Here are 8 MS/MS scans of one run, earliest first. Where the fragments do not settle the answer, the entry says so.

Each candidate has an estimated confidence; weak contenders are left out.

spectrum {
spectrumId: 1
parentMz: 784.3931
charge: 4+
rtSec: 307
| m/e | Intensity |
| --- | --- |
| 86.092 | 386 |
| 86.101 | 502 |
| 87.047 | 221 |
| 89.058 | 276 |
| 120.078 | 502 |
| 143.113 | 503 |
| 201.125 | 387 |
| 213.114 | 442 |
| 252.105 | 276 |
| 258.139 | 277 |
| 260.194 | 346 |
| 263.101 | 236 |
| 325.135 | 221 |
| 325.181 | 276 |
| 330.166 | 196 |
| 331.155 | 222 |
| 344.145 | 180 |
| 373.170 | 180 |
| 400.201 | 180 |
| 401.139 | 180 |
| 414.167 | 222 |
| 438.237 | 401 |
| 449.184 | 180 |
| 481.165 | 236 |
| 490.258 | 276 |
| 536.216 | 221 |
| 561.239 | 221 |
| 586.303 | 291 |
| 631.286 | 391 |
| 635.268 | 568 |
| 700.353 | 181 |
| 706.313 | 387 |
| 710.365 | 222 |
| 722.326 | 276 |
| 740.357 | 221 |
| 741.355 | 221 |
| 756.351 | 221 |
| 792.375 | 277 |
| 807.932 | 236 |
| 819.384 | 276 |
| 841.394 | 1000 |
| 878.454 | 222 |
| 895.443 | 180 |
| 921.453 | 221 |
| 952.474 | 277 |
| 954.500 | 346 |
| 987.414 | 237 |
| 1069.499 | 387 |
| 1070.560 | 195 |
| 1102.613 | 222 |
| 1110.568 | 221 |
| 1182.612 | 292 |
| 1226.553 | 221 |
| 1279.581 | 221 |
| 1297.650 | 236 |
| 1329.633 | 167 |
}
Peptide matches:
#1 [Carbamidomethyl]-LSDFDAIASNHVSITPLNLDLTSYDDLK, long shot
Explained peaks:
y7 841.394
b5 635.268
b6 706.313
y9 1069.499
y2 260.194
y10 1182.612
y4 490.258
y6-H2O 722.326
b7 819.384
y6 740.357
y25+++ 921.453
y11-NH3 1279.581
int DLT 330.166
y19-H2O++ 1070.560
int DDL 344.145
b3 373.170

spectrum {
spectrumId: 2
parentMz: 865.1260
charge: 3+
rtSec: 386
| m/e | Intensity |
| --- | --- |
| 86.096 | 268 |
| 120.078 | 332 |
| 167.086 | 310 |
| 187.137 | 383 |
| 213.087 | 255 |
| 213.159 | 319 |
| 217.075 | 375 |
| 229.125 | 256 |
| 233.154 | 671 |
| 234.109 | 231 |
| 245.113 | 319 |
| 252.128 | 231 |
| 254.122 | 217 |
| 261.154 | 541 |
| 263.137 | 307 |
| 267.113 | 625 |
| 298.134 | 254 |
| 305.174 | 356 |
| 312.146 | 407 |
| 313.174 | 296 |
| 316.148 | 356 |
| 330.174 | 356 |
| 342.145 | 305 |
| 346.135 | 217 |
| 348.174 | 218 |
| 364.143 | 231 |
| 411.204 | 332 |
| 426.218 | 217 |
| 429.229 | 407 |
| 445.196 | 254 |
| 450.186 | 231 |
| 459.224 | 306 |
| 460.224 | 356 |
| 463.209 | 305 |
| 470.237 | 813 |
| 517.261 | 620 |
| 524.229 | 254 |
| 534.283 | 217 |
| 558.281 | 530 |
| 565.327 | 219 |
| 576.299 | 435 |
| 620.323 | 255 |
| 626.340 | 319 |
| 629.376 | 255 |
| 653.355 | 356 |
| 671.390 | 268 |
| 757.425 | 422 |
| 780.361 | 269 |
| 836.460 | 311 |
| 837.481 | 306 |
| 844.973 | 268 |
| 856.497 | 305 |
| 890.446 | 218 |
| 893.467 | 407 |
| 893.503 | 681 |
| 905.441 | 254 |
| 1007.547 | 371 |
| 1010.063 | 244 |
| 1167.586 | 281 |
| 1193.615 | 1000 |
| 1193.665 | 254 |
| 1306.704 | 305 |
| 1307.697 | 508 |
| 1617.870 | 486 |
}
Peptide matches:
#1 LFSEVIESAPTILWNGPLGVH[Carbamidomethyl]EK, long shot
#2 LFSEVIESAPTIIWNGPLGVH[Carbamidomethyl]EK, long shot
#3 LFSEVIESAPTILWNGPLGVHE[Carbamidomethyl]K, long shot
Explained peaks under the best match:
y10 1193.615
y3 470.237
b5-H2O 558.281
y14 1617.870
b5 576.299
y8 893.467
y9 1007.547
imm. F 120.078
y7 836.460
b4-H2O 459.224
y11 1306.704
imm. L/I 86.096
y15++ 844.973

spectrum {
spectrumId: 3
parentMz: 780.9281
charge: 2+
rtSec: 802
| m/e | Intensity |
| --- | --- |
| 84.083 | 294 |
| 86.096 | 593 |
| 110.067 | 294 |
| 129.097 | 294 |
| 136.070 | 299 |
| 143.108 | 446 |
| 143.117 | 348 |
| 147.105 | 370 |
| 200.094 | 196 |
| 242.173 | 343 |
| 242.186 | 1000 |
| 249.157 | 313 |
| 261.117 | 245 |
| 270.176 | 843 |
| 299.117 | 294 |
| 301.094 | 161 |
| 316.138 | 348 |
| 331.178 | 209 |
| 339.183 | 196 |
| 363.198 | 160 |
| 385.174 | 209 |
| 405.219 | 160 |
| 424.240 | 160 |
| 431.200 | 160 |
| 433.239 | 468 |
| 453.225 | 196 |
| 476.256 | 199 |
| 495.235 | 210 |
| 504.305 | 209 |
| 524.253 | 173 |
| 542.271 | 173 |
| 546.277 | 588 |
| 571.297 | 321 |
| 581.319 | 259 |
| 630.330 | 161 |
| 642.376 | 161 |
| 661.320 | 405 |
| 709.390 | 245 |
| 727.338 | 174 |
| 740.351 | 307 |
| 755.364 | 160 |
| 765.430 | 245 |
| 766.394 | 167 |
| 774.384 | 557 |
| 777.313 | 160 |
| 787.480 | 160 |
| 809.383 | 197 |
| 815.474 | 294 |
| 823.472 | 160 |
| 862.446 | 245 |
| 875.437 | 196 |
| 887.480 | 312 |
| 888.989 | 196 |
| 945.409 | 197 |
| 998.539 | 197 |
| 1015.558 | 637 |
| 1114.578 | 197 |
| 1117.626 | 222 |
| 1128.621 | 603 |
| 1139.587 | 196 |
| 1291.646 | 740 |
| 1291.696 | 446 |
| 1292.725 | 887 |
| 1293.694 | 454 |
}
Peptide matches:
#1 [Carbamidomethyl]-IVYLQILDNAWR, long shot
Explained peaks:
a2 242.186
b2 270.176
y9 1128.621
imm. L/I 86.096
y4 546.277
y6 774.384
b3 433.239
y10 1291.696
a1 143.117
y7 887.480
b8-NH3 998.539
b6 787.480

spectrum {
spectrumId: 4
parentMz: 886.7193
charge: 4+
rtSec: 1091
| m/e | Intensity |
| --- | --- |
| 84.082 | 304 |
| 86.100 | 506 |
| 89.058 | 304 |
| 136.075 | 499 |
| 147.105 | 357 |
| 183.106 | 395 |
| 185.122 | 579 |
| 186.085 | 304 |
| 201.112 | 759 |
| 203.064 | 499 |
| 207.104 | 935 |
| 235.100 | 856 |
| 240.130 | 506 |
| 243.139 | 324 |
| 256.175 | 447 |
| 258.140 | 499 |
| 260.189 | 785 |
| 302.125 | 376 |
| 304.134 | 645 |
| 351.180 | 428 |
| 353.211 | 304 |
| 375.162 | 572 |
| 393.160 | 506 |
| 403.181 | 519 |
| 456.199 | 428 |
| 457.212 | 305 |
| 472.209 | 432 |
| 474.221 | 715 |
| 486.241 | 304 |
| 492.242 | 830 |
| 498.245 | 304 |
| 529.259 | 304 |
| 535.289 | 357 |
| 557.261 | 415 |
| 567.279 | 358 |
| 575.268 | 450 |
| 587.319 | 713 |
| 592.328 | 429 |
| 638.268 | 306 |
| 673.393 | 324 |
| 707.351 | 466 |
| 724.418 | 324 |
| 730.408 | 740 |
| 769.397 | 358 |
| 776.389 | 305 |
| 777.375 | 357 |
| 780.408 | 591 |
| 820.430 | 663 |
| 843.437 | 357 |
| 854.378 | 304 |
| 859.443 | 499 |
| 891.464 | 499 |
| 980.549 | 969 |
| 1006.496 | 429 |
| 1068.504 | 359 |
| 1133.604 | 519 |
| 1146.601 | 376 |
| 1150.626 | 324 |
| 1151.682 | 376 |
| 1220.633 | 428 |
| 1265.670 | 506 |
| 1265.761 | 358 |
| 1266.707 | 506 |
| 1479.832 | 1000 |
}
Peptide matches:
#1 AYASVITTSDVAVQSGSLSNLTLN[Deamidated]GIHLGNIADIK, toss-up
Explained peaks:
y14 1479.832
y9 980.549
b5 492.242
y7 730.408
b6-H2O 587.319
b4-H2O 375.162
y22++ 1133.604
int TSDV 403.181
y12 1265.670
imm. Y 136.075
y6 673.393
imm. K-NH3 84.082

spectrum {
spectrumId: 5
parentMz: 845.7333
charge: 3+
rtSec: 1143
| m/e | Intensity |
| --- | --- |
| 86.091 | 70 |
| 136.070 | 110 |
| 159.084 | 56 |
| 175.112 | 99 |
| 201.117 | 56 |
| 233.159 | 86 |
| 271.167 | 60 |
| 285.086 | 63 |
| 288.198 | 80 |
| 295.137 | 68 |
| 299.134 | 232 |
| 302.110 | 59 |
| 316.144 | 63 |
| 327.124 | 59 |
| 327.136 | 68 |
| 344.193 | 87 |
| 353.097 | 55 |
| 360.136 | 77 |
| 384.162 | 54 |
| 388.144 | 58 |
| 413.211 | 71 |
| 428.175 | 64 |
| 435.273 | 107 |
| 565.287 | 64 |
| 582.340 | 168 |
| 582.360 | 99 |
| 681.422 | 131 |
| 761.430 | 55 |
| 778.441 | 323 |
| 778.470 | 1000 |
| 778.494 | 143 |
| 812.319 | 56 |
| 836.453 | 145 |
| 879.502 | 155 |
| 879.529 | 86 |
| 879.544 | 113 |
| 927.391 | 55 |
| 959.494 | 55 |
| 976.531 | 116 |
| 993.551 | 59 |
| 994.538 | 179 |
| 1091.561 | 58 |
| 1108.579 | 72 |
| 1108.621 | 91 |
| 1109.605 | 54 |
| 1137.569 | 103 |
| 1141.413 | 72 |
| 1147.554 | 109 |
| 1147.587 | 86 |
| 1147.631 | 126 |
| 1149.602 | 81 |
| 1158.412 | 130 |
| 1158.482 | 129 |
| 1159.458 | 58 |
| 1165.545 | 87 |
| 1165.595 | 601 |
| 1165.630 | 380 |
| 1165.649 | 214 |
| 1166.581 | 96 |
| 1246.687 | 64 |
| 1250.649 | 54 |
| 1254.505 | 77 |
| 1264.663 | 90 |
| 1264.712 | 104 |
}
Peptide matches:
#1 YYTEEGNWDLVGNN[Deamidated]TPVFFIR, toss-up
#2 YYTEEGNWDLVGN[Deamidated]NTPVFFIR, toss-up
The fragments leave the site open.
Explained peaks under the best match:
y6 778.470
y10 1165.595
a2 299.134
y8 994.538
y4 582.340
y7 879.502
y5 681.422
y8-H2O 976.531
y3 435.273
y11 1264.663
y10-H2O 1147.587
y2 288.198
b10-NH3 1254.505
y9 1108.579
b9-NH3 1141.413
b2 327.136
b3 428.175
int GNN[Deamidated]T 388.144
y9-NH3 1091.561
y6-NH3 761.430

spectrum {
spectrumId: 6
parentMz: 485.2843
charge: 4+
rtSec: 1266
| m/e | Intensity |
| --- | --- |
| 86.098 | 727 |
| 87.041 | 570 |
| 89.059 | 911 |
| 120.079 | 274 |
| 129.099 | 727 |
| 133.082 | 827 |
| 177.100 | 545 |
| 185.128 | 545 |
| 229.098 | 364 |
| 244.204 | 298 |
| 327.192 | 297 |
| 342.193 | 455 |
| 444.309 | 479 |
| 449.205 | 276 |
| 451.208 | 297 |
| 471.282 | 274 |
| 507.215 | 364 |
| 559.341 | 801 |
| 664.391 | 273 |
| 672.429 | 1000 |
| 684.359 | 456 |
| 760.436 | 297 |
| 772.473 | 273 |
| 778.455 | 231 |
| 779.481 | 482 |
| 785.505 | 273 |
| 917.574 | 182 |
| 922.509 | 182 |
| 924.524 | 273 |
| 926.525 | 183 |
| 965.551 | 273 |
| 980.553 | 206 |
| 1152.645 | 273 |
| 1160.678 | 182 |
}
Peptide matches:
#1 IKPNPNIFPMLLDIAIK via the M+1 peak, toss-up
#2 IKPNPN[Deamidated]IFPMLLDIAIK, long shot
#3 IKPN[Deamidated]PNIFPMLLDIAIK, long shot
Either deamidation, or the instrument picked a heavier isotope.
Explained peaks under the best match:
y6 672.429
y5 559.341
imm. L/I 86.098
y4 444.309
b7-NH3 760.436
imm. F 120.079
b6 664.391
y7 785.505
b8 924.524
b10 1152.645
y10 1160.678

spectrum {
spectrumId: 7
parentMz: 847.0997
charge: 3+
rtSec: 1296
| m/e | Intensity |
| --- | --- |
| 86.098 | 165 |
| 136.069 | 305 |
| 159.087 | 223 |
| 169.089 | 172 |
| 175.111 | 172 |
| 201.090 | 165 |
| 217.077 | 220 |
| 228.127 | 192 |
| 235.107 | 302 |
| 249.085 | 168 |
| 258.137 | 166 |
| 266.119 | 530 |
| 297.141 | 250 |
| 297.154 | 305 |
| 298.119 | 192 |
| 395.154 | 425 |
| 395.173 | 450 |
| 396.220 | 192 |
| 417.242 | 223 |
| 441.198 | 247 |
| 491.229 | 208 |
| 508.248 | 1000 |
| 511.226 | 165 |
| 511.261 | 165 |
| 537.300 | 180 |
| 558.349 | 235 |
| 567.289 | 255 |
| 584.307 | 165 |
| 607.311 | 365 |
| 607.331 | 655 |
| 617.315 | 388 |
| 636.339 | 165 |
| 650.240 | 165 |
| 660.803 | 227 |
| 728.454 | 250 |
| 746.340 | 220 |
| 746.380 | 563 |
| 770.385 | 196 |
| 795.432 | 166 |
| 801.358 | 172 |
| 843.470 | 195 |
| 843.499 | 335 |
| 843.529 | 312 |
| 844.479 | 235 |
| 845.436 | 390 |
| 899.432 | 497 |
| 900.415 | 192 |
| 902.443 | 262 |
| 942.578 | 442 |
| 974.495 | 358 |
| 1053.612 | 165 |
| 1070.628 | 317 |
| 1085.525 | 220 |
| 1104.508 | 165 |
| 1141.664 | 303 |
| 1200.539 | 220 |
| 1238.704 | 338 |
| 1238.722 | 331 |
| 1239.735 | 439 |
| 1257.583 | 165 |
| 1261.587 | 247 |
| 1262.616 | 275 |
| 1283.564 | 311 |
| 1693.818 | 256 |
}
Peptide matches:
#1 [Carbamidomethyl]-AHELVYEWDTPAQVDGILNALK, toss-up
#2 AH[Carbamidomethyl]ELVYEWDTPAQVDGILNALK, long shot
The fragments leave the site open.
Explained peaks under the best match:
b4 508.248
b7 899.432
b3 395.173
y9 942.578
b5 607.311
y12 1238.704
y8 843.499
y10 1070.628
b10-H2O 1283.564
y11 1141.664
y7 728.454
b8 1085.525
b9 1200.539
b6 770.385
imm. L/I 86.098
y10-NH3 1053.612

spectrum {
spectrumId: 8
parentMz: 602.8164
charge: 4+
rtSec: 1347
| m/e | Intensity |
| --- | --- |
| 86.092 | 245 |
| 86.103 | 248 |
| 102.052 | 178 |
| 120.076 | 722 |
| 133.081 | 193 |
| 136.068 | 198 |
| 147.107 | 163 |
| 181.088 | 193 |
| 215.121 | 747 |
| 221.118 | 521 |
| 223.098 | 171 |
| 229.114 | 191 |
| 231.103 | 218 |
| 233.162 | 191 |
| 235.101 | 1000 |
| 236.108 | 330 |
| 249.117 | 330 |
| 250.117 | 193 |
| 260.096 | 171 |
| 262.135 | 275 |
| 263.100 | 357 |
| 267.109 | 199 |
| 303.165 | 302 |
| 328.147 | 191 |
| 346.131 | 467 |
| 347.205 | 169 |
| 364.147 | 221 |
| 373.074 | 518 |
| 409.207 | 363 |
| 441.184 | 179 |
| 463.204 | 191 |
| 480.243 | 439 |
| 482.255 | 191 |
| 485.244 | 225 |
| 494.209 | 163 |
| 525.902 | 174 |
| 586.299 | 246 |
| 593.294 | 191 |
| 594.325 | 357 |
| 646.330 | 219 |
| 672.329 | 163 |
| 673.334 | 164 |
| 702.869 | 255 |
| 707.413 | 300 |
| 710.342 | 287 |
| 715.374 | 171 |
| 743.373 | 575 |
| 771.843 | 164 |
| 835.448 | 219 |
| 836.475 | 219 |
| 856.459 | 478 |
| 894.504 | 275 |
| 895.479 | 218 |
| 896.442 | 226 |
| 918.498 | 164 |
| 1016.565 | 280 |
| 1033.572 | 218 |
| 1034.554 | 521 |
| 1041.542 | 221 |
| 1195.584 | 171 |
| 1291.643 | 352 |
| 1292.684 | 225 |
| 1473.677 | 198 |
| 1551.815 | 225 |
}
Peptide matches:
#1 ADERSLALFLSYFSNKYNIR via the M+1 peak, very likely
Elemental formula: C110H167N29O32 | Backbone bonds with an ion: 7 of 19 | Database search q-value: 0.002
Explained peaks:
b7 743.373
b8 856.459
y10 1291.643
y11++ 702.869
y12 1551.815
y8 1041.542
y10++ 646.330
a7 715.374
y5++ 347.205
b6 isotope 673.334
b6 672.329

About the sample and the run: Sample conditions: organism: Helicobacter pylori. Digest: trypsin.